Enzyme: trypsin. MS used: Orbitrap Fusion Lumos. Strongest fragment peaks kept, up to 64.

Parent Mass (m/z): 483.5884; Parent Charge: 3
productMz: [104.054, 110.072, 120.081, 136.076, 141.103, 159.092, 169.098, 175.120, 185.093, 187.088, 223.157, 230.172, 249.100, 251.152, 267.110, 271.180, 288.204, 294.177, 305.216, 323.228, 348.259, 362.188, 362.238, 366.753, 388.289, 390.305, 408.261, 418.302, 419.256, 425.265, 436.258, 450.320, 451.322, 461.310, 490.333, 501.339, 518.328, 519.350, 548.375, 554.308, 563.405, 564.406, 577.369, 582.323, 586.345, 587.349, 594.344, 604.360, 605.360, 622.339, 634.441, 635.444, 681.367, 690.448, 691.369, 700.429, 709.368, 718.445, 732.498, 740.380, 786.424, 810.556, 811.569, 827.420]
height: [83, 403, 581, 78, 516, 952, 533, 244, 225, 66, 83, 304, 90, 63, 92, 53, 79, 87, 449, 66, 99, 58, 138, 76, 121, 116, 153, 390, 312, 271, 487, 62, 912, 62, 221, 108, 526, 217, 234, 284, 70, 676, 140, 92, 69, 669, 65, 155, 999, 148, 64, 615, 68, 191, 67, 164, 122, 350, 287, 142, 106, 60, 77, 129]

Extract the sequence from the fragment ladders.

In neutral form, the 3+ precursor at m/z 483.5884 has a mass of 1447.743 Da.

The y-ion series, read from the C-terminus, with a start of 19.018 (water plus a proton):
y1 175.120: +156.102 = R
y2 288.204: +113.084 = L/I
y3 425.265: +137.061 = H
y4 554.308: +129.043 = E
y5 740.380: +186.072 = W
y6 827.420: +87.040 = S
Delta mass, final y ion to intact peptide (MH+): 621.33 = perhaps M + W, after taking off the terminal +304.21 (order unknown)

b series read N-terminus first; origin at a proton (1.007):
b1 436.258: +435.251 = M with the terminal +304.21
b2 622.339: +186.081 = W
b3 709.368: +87.029 = S

Match = (tmtpro)-MWSWEHIR, mass (calc.) = 1447.736 Da. These steps cannot tell L from I.

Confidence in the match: confident, 99%
Fragment matches: imm W = 159.09; b1 = 436.26; intact tag = 305.22; imm H = 110.07; y4 = 554.31; y3 = 425.27; y1 = 175.12; a1 = 408.26; b2 = 622.34; y5 = 740.38; y6 = 827.42; b3 = 709.37; imm M = 104.05; y2 = 288.20; a3 = 681.37; b3-H2O = 691.37; a2 = 594.34; y5-NH3++ = 362.19; y2-NH3 = 271.18